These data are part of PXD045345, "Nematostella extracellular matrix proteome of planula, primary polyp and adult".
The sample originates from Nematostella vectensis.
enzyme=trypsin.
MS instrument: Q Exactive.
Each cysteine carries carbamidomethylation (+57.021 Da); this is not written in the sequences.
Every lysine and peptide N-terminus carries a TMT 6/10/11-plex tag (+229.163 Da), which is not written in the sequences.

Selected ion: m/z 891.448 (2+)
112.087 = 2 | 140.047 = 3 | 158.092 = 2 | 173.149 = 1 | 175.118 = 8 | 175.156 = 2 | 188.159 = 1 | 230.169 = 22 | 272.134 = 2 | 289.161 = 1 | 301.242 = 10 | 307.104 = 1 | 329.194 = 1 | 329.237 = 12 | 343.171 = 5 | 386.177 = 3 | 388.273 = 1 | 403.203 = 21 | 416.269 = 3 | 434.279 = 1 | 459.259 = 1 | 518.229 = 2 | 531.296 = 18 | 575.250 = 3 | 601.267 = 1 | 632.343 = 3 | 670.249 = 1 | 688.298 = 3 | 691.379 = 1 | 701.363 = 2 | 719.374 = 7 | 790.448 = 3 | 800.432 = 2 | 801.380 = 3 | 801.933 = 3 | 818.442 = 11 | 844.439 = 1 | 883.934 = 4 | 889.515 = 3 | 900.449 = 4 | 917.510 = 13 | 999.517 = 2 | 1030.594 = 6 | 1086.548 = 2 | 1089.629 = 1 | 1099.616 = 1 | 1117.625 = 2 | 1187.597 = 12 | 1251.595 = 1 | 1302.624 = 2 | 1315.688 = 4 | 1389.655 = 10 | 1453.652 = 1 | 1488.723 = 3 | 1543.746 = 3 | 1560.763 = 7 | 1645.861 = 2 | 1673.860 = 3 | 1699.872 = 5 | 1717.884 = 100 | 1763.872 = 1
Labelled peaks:
| m/z | ion |
|---|---|
| 175.118 | y1 |
| 289.161 | y2 |
| 403.203 | y3 |
| 518.229 | y4 |
| 1251.595 | y11 |
| 1453.652 | y13 |
| 329.237 | b1 |
| 416.269 | b2 |
| 531.296 | b3 |
| 632.343 | b4 |
| 719.374 | b5 |
| 818.442 | b6 |
| 917.510 | b7 |
| 1030.594 | b8 |
| 1117.625 | b9 |
| 158.092 | y1-NH3 |
| 272.134 | y2-NH3 |
| 386.177 | y3-NH3 |
| 601.267 | y5-CH4SO |
| 688.298 | y6-CH4SO |
| 801.380 | y7-CH4SO |
| 900.449 | y8-CH4SO |
| 999.517 | y9-CH4SO |
| 1086.548 | y10-CH4SO |
| 1187.597 | y11-CH4SO |
| 1302.624 | y12-CH4SO |
| 1389.655 | y13-CH4SO |
| 701.363 | b5-H2O |
| 800.432 | b6-H2O |
| 1099.616 | b9-H2O |
| 1315.688 | b11-CH4SO |
| 301.242 | a1 |
| 388.273 | a2 |
| 691.379 | a5 |
| 790.448 | a6 |
| 889.515 | a7 |
| 1089.629 | a9 |
| 112.087 | Imm-R-NH3 |
| 230.169 | tag ion |
What it could be: {"VSDTSVVLSM[Oxidation]DNNR": 0.99}
Monoisotopic mass: 1780.8828 Da | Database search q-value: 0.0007 | Protein match: Keratin, type II cytoskeletal 5 (KRT5, P13647) | Protein's organism: Homo sapiens | Termini: one end was not made by the enzyme | Order not shown by the fragments: none